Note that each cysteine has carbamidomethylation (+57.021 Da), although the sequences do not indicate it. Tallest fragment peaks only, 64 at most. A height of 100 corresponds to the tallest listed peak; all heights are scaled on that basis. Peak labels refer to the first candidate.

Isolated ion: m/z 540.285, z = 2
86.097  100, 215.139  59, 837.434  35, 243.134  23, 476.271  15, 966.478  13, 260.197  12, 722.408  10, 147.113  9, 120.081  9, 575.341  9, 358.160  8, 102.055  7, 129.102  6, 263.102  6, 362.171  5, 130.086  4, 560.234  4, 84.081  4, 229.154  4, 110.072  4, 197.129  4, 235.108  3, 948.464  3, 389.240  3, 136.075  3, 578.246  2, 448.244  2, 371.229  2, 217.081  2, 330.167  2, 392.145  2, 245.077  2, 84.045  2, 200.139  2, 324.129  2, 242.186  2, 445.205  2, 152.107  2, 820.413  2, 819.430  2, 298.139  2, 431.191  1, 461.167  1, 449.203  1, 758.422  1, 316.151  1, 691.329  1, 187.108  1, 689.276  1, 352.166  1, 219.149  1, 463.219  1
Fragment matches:
147.11 → y1 +K
260.20 → y2 +L
389.24 → y3 +E
476.27 → y4 +S
575.34 → y5 +V
722.41 → y6 +F
837.43 → y7 +D
966.48 → y8 +E
243.13 → b2 +LE
358.16 → b3 +D
691.33 → b6 +FVS
129.10 → y1-H2O
130.09 → y1-NH3
242.19 → y2-H2O
371.23 → y3-H2O
819.43 → y7-H2O
820.41 → y7-NH3
948.46 → y8-H2O
215.14 → a2
330.17 → a3
187.11 → VS internal
217.08 → SE internal
235.11 → DF-CO internal
245.08 → ED internal
263.10 → DF internal
298.14 → VSE-H2O internal
316.15 → VSE internal
362.17 → DFV internal
392.15 → EDF internal
449.20 → DFVS internal
463.22 → FVSE internal
84.05 → E-H2O immonium
84.08 → K-NH3 immonium
86.10 → L/I immonium
102.06 → E immonium
120.08 → F immonium
Best match: LEDFVSELK
Posterior probability: 99%
Modifications: none; Explained intensity: 91%; Cleavages seen: 8 of 8; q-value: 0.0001; From protein: Axoneme-associated protein GASP-180 (GL50803_0013475, A0A644F9I4)

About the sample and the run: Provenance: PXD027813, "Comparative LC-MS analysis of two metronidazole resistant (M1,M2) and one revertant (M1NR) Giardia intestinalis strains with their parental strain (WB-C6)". Sampled organism(s): Giardia lamblia ATCC 50803. Trophozoites grown to 80% confluence in TYI-S-33, PBS-washed pellets lysed in octyl glucopyranoside/6 M urea, reduced, alkylated, on-filter trypsin digest; label-free 150 min C18 reversed-phase gradient on Q Exactive Plus Orbitrap. Sample conditions: material: trophozoite cells; medium: TYI-S-33; strain: WB-C6; genotype: parental, metronidazole sensitive. The proteins had been digested by trypsin. Run on Q Exactive Plus, fragmented with HCD.